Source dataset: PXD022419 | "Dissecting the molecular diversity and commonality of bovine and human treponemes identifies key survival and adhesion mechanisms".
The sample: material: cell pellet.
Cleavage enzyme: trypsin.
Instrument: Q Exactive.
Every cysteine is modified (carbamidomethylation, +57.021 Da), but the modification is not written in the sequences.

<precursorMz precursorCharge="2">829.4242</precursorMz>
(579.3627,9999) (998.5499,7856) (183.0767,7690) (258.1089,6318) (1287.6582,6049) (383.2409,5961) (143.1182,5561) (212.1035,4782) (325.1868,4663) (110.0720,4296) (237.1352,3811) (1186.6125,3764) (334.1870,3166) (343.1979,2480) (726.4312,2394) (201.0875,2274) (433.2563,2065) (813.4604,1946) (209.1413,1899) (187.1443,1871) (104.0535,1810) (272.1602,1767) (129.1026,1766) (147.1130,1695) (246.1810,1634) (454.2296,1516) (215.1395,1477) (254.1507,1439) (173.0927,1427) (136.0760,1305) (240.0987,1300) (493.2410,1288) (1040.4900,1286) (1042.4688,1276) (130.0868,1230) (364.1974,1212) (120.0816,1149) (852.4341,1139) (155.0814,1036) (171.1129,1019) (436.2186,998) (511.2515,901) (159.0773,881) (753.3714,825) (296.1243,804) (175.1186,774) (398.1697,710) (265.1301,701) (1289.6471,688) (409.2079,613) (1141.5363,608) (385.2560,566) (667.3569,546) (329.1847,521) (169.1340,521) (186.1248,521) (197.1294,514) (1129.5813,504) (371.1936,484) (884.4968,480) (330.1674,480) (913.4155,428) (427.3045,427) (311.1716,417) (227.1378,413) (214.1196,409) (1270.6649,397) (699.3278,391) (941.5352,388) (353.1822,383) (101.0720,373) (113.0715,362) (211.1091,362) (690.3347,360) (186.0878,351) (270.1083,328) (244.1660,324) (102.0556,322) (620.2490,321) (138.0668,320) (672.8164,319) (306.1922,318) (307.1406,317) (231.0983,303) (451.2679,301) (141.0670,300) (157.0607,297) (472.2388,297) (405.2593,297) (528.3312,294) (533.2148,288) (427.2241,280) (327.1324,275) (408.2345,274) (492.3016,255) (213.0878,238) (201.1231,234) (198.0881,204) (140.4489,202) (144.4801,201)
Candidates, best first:
- EAGITGMGGASFPVHVK | 0.99
Share of listed intensity explained: 74%; Backbone bonds with an ion: 14 of 16; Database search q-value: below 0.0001; Protein match: Ion-translocating oxidoreductase complex subunit C (rnfC, A0AA87NSQ2); Position in protein: 129-145; Measured neutral mass: 1656.834 Da; Residues whose order the peaks leave open: E1-A2, P13-V14
Fragment ions:
y5	579.36
y10	998.55
b2-H2O	183.08
b3	258.11
y13	1287.66
y3	383.24
int GI-CO	143.12
H immonium	110.07
int VH	237.14
y12	1186.61
int PVH	334.19
a4	343.20
y6	726.43
b2	201.09
int PVHV	433.26
y7	813.46
int VH-CO	209.14
int IT-CO	187.14
M immonium	104.05
int GIT	272.16
y1-H2O	129.10
y1	147.11
y2	246.18
b5-H2O	454.23
int IT	215.14
int GIT-H2O	254.15
a2	173.09
b3-H2O	240.10
y1-NH3	130.09
F immonium	120.08
int GI	171.11
b6-H2O	511.25
int TG	159.08
int GITG	329.18
int PV-CO	169.13
int PV	197.13
y11	1129.58
b4	371.19
y8	884.50
y9	941.54
b4-H2O	353.18
int GGA	186.09
a1	102.06
int TG-H2O	141.07
b5	472.24